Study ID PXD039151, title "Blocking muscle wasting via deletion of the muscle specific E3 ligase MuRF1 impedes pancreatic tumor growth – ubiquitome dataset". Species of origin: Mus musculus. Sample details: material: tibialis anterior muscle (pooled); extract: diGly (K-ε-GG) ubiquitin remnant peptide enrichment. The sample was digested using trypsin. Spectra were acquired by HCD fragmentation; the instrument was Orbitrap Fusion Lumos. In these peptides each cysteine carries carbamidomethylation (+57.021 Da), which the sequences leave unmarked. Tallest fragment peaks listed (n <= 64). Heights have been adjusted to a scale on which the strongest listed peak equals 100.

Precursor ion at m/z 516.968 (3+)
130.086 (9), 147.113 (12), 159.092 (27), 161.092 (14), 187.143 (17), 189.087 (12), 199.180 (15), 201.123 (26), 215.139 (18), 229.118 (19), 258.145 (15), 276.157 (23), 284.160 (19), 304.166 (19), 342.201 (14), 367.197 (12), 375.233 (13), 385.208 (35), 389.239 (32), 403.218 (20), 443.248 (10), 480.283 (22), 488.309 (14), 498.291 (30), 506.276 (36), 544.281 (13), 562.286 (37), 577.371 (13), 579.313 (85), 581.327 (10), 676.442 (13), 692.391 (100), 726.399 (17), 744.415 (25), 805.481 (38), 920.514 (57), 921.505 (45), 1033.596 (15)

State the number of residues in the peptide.
Peptide length = 13 residues.

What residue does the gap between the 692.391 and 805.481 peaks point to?
Peak-to-peak difference 113.090; matches leucine or isoleucine (L/I), residue mass 113.084.

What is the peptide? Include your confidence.
TSLTLLDLIW[Trp->Kynurenin]LEK
ID confidence: 90%

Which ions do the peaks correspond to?
ion	m/z
y1	147.113
y2	276.157
y3	389.239
y4	579.313
y5	692.391
y6	805.481
y7	920.514
y8	1033.596
b2	189.087
b4	403.218
b7	744.415
y1-NH3	130.086
y2-H2O	258.145
y4-NH3	562.286
b3-H2O	284.160
b4-H2O	385.208
b5-H2O	498.291
b7-H2O	726.399
a2	161.092
internal LT-CO	187.143
internal SL	201.123
internal LT	215.139
internal LD	229.118
internal IW[Trp->Kynurenin]	304.166
internal LLD	342.201
internal TLLD	443.248
W immonium	159.092

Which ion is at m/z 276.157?
The peak at m/z 276.157 is assigned to y2, which represents the last 2 residues (EK), charge 1+.